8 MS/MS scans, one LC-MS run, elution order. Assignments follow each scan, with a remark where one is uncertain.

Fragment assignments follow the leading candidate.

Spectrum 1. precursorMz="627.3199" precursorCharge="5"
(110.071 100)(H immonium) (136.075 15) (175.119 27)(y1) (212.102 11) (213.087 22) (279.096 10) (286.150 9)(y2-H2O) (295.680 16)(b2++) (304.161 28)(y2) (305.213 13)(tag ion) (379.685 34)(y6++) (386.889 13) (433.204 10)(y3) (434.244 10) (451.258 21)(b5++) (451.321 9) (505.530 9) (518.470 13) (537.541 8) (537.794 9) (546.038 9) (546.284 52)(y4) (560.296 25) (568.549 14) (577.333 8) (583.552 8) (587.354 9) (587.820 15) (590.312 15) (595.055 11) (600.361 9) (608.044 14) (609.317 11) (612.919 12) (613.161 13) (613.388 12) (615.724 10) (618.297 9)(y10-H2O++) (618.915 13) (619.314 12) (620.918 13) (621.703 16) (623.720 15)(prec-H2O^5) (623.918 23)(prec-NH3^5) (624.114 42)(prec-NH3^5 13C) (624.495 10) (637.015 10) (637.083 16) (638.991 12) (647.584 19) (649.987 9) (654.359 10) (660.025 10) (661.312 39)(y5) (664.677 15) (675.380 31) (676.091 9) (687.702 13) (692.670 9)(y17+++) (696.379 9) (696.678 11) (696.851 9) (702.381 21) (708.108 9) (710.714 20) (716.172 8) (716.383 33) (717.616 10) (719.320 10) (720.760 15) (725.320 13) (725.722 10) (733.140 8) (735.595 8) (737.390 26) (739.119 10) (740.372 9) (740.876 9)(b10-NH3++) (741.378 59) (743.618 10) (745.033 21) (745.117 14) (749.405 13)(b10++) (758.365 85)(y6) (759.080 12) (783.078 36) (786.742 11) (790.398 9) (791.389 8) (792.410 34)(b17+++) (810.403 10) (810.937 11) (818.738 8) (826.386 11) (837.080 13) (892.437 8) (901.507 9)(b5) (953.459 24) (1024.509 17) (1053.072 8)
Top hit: [+304.2071]-ERPVDREPVDREPVVC[+57.0215]HPDLEER
Conf.: good
Modifications: a TMTpro tag on the N-terminus and carbamidomethylation on C16
Mass error: -3.6 ppm
Backbone bonds with an ion: 10 of 22
Neutral mass: 3131.563 Da

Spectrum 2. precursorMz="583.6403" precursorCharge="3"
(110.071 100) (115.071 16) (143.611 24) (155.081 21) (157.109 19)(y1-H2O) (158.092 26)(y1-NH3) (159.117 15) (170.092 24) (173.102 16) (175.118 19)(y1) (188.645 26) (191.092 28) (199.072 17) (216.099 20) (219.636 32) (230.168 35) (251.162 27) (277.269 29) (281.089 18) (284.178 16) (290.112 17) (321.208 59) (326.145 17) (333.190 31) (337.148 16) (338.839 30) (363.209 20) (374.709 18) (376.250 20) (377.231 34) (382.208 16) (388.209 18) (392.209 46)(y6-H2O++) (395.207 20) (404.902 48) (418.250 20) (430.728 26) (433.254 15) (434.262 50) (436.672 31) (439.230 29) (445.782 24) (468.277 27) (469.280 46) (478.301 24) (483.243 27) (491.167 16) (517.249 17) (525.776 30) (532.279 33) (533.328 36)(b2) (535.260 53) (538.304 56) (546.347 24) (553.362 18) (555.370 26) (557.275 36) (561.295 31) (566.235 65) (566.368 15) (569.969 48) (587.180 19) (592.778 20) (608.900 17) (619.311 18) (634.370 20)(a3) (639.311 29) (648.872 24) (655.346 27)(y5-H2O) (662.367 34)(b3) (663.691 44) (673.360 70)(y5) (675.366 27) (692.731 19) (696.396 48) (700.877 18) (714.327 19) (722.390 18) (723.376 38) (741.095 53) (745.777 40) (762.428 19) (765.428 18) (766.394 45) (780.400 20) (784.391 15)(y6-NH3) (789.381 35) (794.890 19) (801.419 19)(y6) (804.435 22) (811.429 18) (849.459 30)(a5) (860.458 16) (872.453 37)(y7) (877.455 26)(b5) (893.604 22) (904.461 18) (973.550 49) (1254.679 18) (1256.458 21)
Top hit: [+304.2071]-EVESQAQQQLER
Conf.: good
Modifications: a TMTpro tag on the N-terminus
Mass error: -2.0 ppm
Backbone bonds with an ion: 6 of 11
Neutral mass: 1747.899 Da

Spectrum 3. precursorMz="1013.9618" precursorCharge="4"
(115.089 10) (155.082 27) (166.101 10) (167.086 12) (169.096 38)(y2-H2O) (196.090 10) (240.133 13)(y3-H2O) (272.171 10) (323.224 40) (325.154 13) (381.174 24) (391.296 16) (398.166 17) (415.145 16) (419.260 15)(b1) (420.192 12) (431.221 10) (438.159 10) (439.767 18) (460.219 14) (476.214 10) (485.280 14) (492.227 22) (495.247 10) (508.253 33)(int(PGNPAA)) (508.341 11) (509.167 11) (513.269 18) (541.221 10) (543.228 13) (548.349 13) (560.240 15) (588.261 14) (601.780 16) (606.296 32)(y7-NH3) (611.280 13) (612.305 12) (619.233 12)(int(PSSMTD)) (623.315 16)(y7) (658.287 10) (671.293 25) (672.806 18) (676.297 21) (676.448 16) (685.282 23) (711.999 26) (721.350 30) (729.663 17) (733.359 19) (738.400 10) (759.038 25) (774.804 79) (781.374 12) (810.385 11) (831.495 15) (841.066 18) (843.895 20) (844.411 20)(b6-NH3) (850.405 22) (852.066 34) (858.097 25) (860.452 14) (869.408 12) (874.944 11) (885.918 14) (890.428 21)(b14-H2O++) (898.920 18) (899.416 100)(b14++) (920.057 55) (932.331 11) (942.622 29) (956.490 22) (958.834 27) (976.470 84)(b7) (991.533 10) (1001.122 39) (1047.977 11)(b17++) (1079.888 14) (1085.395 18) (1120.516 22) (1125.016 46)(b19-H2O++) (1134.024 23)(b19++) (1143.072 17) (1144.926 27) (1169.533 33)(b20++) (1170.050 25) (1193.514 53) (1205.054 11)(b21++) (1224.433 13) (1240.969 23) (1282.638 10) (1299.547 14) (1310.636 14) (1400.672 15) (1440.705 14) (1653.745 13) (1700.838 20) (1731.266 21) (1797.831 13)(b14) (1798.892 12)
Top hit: [+304.2071]-NAGNAEDPHTETQQPEATAAATSNPSSMTDTPGNPAAP
Conf.: tentative
Neutral mass: 4051.818 Da

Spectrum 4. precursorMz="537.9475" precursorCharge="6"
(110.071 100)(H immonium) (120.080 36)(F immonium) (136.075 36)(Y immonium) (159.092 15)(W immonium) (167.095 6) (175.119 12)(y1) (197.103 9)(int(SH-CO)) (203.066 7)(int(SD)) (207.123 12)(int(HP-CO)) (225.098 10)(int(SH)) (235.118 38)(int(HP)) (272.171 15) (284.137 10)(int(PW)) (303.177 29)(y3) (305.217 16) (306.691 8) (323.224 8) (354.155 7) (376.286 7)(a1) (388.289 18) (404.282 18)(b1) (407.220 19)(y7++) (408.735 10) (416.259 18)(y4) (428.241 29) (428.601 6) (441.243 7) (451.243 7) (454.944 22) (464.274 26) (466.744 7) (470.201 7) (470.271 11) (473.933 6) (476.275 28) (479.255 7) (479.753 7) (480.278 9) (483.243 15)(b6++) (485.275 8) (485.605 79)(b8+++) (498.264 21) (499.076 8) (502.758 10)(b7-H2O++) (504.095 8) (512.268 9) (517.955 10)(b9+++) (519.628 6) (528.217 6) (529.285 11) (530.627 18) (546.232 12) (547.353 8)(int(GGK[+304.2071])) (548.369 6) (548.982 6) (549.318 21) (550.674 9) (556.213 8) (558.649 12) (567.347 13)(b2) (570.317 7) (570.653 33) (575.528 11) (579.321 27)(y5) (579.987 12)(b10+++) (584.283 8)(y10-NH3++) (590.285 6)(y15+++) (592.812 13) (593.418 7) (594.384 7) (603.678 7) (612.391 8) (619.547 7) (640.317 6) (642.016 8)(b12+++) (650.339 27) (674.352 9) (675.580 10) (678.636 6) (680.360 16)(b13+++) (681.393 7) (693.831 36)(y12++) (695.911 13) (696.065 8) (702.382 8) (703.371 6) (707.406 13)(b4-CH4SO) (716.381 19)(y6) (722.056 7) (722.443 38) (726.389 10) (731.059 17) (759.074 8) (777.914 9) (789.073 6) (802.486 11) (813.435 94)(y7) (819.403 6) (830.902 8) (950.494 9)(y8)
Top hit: [+304.2071]-VYM[+15.9949]GHGGK[+304.2071]PWVSDFSHPHYLAGR
Conf.: firm
Modifications: a TMTpro tag on the N-terminus, oxidation on M3 and a TMTpro tag on K8
Mass error: -2.0 ppm
Backbone bonds with an ion: 16 of 22
Neutral mass: 3221.641 Da

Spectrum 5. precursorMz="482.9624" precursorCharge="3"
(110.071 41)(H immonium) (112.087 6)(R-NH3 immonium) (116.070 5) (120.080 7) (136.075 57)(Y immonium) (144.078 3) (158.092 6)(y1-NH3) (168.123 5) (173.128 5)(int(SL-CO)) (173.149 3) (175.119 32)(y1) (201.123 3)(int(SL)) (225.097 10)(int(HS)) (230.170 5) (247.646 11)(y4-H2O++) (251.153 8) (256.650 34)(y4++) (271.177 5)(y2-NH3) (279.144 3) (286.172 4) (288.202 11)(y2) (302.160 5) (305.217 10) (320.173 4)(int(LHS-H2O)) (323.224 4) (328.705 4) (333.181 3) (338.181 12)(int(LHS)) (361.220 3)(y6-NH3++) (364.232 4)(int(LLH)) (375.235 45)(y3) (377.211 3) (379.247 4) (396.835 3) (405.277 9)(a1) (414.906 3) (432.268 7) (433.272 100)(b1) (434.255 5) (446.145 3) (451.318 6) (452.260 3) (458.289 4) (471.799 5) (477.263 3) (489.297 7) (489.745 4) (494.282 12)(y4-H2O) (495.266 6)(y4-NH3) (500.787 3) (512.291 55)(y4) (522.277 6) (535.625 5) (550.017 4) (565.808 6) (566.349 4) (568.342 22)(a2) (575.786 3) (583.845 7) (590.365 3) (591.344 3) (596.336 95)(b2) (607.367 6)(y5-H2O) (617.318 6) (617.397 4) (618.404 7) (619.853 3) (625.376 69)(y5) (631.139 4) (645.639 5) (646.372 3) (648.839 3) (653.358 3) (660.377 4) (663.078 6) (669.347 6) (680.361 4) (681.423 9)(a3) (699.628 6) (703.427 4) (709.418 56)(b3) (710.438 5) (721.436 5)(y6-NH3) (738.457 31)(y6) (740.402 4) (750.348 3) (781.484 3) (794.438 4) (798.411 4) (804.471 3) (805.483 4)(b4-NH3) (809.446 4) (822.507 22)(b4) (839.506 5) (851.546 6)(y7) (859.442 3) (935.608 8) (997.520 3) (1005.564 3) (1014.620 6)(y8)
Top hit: [+304.2071]-QYLLLHSLR
Conf.: firm
Modifications: a TMTpro tag on the N-terminus
Mass error: -1.8 ppm
Backbone bonds with an ion: 8 of 8
Neutral mass: 1445.865 Da

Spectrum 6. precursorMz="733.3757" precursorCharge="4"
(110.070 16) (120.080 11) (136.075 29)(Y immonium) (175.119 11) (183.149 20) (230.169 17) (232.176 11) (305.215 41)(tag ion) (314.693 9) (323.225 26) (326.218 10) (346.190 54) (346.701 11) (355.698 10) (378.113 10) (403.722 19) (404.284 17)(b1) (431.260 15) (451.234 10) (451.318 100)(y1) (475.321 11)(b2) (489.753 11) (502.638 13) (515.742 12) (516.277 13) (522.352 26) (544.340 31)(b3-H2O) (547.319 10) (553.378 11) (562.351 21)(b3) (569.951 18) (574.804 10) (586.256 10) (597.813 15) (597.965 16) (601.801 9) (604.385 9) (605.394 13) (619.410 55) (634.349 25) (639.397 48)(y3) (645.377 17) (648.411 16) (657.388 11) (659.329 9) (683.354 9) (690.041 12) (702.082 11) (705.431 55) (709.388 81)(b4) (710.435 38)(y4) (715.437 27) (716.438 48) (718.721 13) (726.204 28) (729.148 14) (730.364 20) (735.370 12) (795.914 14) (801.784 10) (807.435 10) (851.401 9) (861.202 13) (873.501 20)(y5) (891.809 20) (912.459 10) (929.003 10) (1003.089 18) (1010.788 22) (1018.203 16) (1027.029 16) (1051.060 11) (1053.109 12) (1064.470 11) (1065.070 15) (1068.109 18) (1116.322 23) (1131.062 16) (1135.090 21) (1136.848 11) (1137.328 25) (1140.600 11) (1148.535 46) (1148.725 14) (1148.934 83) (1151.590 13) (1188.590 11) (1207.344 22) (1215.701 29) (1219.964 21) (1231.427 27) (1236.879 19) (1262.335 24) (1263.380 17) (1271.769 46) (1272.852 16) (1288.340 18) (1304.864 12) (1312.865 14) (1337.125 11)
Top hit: [+304.2071]-VASM[+15.9949]PLISSTC[+57.0215]DM[+15.9949]VSAAYASTK[+304.2071]
Conf.: good
Modifications: a TMTpro tag on the N-terminus, oxidation on M4, carbamidomethylation on C11, oxidation on M13 and a TMTpro tag on K22
Mass error: +0.2 ppm
Backbone bonds with an ion: 8 of 21
Neutral mass: 2929.474 Da

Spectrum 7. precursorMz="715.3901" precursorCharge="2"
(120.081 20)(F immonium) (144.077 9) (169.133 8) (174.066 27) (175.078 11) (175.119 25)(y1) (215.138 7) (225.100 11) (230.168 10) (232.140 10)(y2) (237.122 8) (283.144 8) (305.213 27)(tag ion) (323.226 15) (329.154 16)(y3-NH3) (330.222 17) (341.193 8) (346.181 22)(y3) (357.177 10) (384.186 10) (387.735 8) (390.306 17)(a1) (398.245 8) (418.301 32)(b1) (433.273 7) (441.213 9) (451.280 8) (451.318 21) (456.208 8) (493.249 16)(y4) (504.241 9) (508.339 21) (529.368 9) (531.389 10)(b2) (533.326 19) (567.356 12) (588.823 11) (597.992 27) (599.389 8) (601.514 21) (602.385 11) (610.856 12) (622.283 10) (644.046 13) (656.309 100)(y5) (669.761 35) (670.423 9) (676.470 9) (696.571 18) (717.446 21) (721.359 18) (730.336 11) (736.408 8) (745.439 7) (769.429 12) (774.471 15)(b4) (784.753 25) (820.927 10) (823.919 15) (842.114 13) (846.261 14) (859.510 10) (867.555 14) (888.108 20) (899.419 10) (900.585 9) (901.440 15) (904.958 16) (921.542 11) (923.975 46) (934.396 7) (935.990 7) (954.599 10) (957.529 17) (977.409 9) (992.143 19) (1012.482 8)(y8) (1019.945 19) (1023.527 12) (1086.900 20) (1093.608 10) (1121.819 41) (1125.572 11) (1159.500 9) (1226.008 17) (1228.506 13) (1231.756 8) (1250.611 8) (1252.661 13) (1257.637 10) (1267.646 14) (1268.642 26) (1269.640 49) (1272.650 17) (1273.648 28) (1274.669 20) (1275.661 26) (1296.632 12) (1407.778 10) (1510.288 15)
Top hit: [+304.2071]-LLQDYFNGR
Conf.: firm
Modifications: a TMTpro tag on the N-terminus
Mass error: -2.1 ppm
Backbone bonds with an ion: 7 of 8
Neutral mass: 1428.766 Da

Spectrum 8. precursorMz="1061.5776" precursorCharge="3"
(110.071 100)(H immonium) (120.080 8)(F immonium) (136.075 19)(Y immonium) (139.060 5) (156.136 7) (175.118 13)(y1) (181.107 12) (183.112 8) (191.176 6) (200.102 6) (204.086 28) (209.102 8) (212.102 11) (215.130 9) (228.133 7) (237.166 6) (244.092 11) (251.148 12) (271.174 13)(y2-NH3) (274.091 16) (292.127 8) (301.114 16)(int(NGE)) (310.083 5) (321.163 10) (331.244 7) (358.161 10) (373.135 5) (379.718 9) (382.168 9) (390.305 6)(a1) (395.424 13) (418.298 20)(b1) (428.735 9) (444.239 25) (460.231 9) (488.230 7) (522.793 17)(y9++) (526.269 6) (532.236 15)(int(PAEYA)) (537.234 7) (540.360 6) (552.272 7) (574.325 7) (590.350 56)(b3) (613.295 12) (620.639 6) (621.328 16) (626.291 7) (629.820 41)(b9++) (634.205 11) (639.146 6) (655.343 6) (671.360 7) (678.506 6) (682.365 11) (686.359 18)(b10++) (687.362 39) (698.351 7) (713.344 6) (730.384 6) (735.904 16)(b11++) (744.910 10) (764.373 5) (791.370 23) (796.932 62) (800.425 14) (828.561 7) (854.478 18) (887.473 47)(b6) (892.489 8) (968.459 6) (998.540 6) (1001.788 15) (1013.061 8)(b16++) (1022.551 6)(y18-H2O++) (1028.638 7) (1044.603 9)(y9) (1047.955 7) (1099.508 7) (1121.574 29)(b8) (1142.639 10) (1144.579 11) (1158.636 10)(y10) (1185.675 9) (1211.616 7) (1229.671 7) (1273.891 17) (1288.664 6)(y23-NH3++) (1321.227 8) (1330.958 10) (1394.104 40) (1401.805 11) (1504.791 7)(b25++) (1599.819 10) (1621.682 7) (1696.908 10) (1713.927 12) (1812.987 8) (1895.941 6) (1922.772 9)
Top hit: [+304.2071]-LGDPAEYAHLVQAIIENPFLNGEVIR
Conf.: good
Modifications: a TMTpro tag on the N-terminus
Mass error: +0.4 ppm
Backbone bonds with an ion: 10 of 25
Neutral mass: 3181.711 Da

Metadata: This sample is of Homo sapiens origin. Sample conditions: run type: fraction series; material: spinal cord tissue; extract: high-pH reversed-phase peptide fraction; fraction: 24. Cleavage enzyme: trypsin. MS2 spectra: HCD, acquired on Orbitrap Astral.